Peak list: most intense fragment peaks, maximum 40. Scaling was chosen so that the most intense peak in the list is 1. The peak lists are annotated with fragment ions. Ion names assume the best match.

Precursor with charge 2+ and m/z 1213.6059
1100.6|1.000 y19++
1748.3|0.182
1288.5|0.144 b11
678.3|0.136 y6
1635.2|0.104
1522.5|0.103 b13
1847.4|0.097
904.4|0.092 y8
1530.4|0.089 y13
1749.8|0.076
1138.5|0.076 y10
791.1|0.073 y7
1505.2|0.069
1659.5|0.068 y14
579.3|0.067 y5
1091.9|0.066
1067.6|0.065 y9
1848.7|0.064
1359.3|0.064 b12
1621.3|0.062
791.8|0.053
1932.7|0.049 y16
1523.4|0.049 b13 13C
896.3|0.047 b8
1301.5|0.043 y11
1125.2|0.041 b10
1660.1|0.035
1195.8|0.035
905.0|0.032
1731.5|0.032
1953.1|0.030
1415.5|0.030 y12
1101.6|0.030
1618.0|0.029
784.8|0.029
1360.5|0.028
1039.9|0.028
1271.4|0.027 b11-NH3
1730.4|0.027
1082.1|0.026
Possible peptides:
* IIPVAC(cam)LEDNYAYLIVDESTK (99%)
Molecular formula: C109H172N24O36S
Calculated mass: 2425.2087 Da
Error: -4.7 ppm
Intensity explained: 67%
Backbone bonds with an ion: 12 of 20
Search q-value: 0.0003
Protein: hydroxyacylglutathione hydrolase (Os03g0332400, B9F8A3)
Location: 3-23

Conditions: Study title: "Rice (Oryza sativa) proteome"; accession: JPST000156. The sample analysed here came from Oryza sativa. Sample details: material: undifferentiated cultured cells; extract: tryptic digest; fraction: IEF fraction 1. Digestion enzyme: trypsin. For these measurements the instrument was LTQ Orbitrap. Fragment m/z values are accurate only to about 0.5.